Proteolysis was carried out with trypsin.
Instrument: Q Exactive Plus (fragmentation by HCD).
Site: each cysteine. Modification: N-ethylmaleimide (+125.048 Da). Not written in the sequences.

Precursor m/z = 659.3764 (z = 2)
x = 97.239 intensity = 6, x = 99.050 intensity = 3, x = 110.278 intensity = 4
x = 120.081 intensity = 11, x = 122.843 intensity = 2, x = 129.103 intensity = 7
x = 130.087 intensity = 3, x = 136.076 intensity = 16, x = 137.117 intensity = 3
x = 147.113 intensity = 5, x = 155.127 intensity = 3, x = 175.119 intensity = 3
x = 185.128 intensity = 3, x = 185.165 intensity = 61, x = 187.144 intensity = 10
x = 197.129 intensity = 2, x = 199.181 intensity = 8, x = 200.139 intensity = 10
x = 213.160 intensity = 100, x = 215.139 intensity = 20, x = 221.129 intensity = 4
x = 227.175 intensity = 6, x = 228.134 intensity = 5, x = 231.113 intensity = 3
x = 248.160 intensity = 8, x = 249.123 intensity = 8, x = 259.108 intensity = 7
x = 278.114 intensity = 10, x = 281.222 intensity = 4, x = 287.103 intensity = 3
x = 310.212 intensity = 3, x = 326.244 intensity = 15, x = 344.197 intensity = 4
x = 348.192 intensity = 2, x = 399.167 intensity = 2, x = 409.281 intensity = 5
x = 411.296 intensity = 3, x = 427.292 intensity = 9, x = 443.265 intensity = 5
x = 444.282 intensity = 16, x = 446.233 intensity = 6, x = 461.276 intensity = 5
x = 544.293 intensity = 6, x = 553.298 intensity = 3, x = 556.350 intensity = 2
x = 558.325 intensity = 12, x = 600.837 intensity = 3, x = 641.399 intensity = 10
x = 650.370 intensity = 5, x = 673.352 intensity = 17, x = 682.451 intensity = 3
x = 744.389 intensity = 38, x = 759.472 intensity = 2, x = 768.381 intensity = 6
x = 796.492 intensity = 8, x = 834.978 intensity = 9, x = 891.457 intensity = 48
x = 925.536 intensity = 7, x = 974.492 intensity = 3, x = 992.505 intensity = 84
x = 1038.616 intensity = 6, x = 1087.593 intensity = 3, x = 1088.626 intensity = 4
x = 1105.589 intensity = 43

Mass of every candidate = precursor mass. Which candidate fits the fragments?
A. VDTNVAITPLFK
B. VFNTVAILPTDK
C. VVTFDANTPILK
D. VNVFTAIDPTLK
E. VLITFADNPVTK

E, namely VLITFADNPVTK. Count the b and y ions that match: 1 for A, 1 for B, 1 for C, 1 for D and 14 for E.

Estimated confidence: confident, 99%
Peak assignments: b_2 (213.160); y_9 (992.505); a_2 (185.165); y_8 (891.457); y_10 (1105.589); y_7 (744.389); int IT (215.139); y_6 (673.352); y_4 (444.282); b_3 (326.244); y_5 (558.325); imm. F (120.081); int IT-CO (187.144); b_4 (427.292); int TF (249.123); int LI-CO (199.181); y_2 (248.160); y_1-H2O (129.103); y_10-H2O(2+) (544.293); int LI (227.175); y_8(2+) (446.233); y_1 (147.113); b_4-H2O (409.281); precursor-H2O(2+) (650.370); int TF-CO (221.129); y_11-H2O(2+) (600.837); int TF-H2O (231.113); y_9-H2O (974.492); y_1-NH3 (130.087); y_10(2+) (553.298); b_5-H2O (556.350); int PV (197.129)